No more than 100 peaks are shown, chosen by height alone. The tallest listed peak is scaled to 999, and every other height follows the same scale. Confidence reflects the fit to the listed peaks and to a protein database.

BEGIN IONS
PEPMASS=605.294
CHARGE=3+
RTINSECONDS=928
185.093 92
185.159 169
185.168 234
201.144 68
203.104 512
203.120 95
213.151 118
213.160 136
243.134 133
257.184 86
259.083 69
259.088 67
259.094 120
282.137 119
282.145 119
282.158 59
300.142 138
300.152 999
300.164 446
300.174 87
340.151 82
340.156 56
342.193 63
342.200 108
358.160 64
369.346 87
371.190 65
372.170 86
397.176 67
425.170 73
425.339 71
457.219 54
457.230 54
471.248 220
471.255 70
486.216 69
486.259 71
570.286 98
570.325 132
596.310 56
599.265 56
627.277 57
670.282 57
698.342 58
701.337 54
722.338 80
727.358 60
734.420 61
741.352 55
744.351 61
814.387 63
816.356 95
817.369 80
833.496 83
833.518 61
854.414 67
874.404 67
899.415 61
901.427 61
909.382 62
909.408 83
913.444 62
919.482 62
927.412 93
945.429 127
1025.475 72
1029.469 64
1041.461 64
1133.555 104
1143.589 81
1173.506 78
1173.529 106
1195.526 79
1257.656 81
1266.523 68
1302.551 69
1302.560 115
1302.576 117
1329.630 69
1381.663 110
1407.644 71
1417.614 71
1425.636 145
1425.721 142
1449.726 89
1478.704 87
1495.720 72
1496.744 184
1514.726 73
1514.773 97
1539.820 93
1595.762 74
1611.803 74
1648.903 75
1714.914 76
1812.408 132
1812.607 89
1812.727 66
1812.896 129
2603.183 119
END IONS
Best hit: VIEEVEDSKPDTTAPPS, 99%
Formula: C77H124N18O32
Bonds covered: 10 of 16
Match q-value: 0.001
Species: Homo sapiens
Precursor neutral mass: 1812.860 Da
Residues whose order the peaks leave open: V1-I2, E6-D7, P10-T13, P16-S17
Annotated peaks: 185.093 (y2-18), 185.168 (a2), 203.104 (y2), 213.160 (b2), 282.145 (y3-18), 300.152 (y3), 340.151 (EEV-18 internal), 342.200 (b3), 358.160 (EEV internal), 371.190 (y4), 372.170 (IEE internal), 457.230 (y9(2+)), 471.248 (b4), 486.216 (PDTTA internal), 570.325 (b5), 670.282 (y7-18), 722.338 (b13(2+)), 814.387 (b7), 901.427 (b8), 913.444 (y9), 1029.469 (b9), 1425.636 (b13-18), 1496.744 (b14-18), 1514.726 (b14), 1611.803 (b15)

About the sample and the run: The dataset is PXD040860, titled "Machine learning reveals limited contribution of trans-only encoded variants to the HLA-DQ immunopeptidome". The sample was taken from Homo sapiens. Sample details: run type: fraction series; strain: IHW09043; material: HLA-homozygous B lymphoblastoid cells; medium: RPMI with 15% fetal bovine serum and sodium pyruvate; extract: HLA-DQ-bound peptides (SPVL3 antibody affinity eluate); fraction: RP-HPLC fraction 17. The peptides went into the measurement without being digested by a protease. Measurements were performed with TripleTOF 5600 as the instrument.